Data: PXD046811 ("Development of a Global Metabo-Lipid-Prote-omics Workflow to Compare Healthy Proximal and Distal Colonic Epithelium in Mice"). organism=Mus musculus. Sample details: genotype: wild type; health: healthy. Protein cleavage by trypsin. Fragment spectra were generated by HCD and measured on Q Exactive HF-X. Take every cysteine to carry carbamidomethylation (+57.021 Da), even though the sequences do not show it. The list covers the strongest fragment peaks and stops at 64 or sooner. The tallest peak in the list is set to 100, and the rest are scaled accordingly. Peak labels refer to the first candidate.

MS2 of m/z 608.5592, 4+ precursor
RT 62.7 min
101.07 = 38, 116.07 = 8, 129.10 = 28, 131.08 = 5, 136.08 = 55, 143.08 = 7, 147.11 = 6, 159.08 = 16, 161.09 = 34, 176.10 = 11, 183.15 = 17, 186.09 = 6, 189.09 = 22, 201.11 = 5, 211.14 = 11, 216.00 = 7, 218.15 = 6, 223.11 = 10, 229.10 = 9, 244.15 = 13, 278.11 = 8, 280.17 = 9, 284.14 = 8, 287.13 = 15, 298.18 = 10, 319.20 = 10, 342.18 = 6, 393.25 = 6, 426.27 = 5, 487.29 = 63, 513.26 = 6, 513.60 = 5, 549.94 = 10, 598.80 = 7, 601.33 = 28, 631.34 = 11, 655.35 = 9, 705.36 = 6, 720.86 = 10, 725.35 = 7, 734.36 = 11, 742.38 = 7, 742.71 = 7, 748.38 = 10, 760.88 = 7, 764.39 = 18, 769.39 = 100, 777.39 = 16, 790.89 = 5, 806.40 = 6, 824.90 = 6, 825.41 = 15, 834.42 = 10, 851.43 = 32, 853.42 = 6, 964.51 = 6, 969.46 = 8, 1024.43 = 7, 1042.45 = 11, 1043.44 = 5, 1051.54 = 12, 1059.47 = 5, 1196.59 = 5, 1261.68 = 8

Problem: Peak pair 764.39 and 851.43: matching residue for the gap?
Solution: The difference is 87.04, which corresponds to serine (S), residue mass 87.03.

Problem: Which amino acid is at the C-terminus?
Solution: K, that is, lysine.

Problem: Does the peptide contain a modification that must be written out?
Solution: No.

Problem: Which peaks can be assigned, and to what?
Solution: 147.11 y1 +K; 218.15 y2 +A; 319.20 y3 +T; 487.29 y5 +PA; 244.15 y5^2+; 601.33 y6 +N; 764.39 y7 +Y; 851.43 y8 +S; 964.51 y9 +I; 1051.54 y10 +S; 1261.68 y12 +PL; 631.34 y12^2+; 705.36 y20^3+; 748.38 y21^3+ +E; 777.39 y22^3+ +S; 189.09 b2 +TS; 1042.45 b10; 734.36 b14^2+; 790.89 b15^2+ +I; 834.42 b16^2+ +S; 129.10 y1-H2O; 1024.43 b10-H2O; 725.35 b14-H2O^2+; 825.41 b16-H2O^2+; 161.09 a2; 183.15 internal PL-CO; 186.09 internal AN; 211.14 internal PL; 278.11 internal YN; 280.17 internal PLS-H2O; 298.18 internal PLS; 426.27 internal SLKP; 136.08 imm Y

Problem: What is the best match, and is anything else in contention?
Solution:
1) TSEANHDSSLKPLSISYNPATAK (99%)
Looks chimeric with: TGQPMINLYTDRETGK, charge 3, m/z 608.64; its peaks: 159.08 b2; 287.13 b3; 806.40 y7; 969.46 y8; 1196.59 y10